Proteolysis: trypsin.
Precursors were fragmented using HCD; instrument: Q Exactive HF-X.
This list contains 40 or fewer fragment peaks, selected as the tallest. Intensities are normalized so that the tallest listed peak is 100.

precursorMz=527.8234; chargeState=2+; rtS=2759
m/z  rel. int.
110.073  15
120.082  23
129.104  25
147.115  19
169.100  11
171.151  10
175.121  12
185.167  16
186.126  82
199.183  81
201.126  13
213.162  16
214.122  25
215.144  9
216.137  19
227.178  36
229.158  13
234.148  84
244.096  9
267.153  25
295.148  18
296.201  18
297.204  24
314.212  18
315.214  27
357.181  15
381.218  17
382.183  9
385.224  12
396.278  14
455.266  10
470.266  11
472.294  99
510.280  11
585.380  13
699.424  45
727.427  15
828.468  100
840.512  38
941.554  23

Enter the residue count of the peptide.
Residue count: 9.

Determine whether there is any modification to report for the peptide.
No reportable modification.

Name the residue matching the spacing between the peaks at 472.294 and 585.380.
Subtraction gives 113.086, which matches the residue mass of leucine or isoleucine (L/I) (113.084).

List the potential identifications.
ILENIPLSR
Estimated confidence: 0.99

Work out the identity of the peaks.
ion	m/z
y1	175.121
a2	199.183
b2	227.178
LEN internal	357.181
y4-NH3	455.266
b4	470.266
y4	472.294
y5	585.380
y6	699.424
y7	828.468
y8	941.554